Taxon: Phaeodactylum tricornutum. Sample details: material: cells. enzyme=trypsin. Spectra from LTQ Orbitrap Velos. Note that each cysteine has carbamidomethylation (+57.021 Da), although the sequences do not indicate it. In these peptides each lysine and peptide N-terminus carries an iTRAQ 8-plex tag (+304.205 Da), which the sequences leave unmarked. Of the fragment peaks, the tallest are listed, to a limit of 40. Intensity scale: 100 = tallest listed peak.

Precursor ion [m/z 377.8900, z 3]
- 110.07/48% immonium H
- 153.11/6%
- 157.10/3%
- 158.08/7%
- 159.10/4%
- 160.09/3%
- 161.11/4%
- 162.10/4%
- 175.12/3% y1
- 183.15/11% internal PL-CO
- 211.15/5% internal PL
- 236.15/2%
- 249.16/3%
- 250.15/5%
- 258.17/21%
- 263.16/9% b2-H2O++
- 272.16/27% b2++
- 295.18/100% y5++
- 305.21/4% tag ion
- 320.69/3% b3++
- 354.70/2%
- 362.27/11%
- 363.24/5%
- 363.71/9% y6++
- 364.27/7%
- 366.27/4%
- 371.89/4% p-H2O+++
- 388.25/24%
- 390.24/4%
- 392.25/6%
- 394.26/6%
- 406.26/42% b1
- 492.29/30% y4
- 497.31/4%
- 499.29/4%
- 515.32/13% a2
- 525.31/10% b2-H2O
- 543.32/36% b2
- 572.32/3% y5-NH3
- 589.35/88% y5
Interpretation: THPLGFR
Match probability: 0.90
Alternatives: none close
Modified residues: only the fixed ones | Chemical formula: C45[13C]7H82N15[15N]O12 | Calculated mass: 1130.6503 Da | Precursor error: -1.9 ppm | Share of listed intensity explained: 76% | Bonds covered: 4 of 6 | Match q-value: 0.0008 | Protein match: Small ribosomal subunit protein uS3c (rps3, A0T0I5) | Order not fixed by the main ion series: L4-F6